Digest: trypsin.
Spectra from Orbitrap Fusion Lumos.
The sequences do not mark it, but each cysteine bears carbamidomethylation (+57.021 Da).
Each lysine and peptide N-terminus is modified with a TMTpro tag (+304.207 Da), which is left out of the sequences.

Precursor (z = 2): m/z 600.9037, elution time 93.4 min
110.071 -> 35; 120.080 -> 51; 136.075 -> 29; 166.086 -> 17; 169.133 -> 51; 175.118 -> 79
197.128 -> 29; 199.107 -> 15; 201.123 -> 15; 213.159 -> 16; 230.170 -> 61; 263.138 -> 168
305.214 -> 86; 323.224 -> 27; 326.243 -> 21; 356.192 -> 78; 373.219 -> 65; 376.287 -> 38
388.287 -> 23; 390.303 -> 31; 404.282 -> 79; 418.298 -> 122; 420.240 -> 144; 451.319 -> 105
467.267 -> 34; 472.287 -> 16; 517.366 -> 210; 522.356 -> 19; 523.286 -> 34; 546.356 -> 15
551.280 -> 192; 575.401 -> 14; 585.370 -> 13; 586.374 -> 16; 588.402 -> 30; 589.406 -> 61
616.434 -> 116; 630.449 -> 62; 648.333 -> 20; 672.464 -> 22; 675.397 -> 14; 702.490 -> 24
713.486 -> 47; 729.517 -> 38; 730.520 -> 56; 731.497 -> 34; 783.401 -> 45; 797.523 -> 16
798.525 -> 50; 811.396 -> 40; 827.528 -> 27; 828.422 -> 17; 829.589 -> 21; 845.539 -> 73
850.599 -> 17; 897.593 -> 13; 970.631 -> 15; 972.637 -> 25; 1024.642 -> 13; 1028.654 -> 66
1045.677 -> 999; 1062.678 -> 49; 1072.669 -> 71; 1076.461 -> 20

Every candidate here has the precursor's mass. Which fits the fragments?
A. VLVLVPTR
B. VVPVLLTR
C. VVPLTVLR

(A)

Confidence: 99%
Assigned peaks:
  175.118 y1 +R
  373.219 y3 +PT
  472.287 y4 +V
  585.370 y5 +L
  797.523 y7 +LV
  404.282 b1 +V
  517.366 b2 +L
  616.434 b3 +V
  729.517 b4 +L
  356.192 y3-NH3
  376.287 a1
  305.214 intact tag